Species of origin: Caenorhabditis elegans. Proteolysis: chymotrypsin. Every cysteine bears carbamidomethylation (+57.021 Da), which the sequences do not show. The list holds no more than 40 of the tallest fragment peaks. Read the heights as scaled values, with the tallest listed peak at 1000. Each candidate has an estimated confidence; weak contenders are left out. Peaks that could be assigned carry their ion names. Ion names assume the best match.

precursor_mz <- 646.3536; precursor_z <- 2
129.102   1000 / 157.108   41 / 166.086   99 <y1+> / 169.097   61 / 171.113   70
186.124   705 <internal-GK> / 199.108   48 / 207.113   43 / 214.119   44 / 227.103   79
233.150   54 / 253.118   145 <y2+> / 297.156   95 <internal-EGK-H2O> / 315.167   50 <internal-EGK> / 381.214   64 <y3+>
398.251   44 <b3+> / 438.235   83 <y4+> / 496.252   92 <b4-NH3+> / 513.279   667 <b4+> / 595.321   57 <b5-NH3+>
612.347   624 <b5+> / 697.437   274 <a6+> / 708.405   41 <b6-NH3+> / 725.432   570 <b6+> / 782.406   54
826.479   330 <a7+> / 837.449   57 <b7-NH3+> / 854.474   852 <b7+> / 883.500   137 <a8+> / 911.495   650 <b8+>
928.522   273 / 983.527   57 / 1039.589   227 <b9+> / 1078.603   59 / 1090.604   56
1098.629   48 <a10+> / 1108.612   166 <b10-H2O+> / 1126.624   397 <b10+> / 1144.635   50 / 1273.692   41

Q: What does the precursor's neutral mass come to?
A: 1290.693 Da, i.e. (m/z − 1.00728) × 2.

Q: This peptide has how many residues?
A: Length: 11 residues.

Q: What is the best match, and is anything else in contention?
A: RQIDVIEGKSF (confident, 99%)

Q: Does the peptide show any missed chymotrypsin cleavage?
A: None were missed.